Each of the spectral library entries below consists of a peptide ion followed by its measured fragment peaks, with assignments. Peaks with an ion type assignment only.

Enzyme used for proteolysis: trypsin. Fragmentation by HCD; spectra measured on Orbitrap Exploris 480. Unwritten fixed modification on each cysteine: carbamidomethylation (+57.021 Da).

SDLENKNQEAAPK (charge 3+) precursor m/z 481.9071
999.51: 13.6 y9
757.38: 21.5 y7
678.84: 13.8 y12^2
621.33: 46.7 y11^2
612.81: 14.9 y11-17^2
564.79: 21.2 y10^2
556.28: 41.7 y10-17^2
555.78: 33.3 y10-18^2
500.26: 24.9 y9^2
491.75: 19.2 y9-17^2
386.24: 21.2 y4
315.20: 15.1 y3
244.16: 100.0 y2
203.07: 57.4 b2
175.07: 31.3 a2
147.11: 15.4 y1
129.10: 43.3 y1-18
Assignment confidence: 99%

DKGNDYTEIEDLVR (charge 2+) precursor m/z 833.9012
1423.67: 84.0 y12
1366.65: 21.0 y11
1252.61: 30.1 y10
1137.59: 100.0 y9
974.51: 66.2 y8
873.47: 29.7 y7
825.39: 72.4 precursor-17^2
824.90: 43.0 precursor-18^2
776.39: 27.4 y13^2
744.43: 27.0 y6
631.34: 25.0 y5
530.22: 30.0 b5
502.30: 12.8 y4
415.19: 14.5 b4
387.27: 22.9 y3
244.13: 35.4 b2
226.12: 38.1 b2-18
175.12: 35.0 y1
136.08: 12.9 imm Y
102.05: 12.2 imm E
Assignment confidence: 99%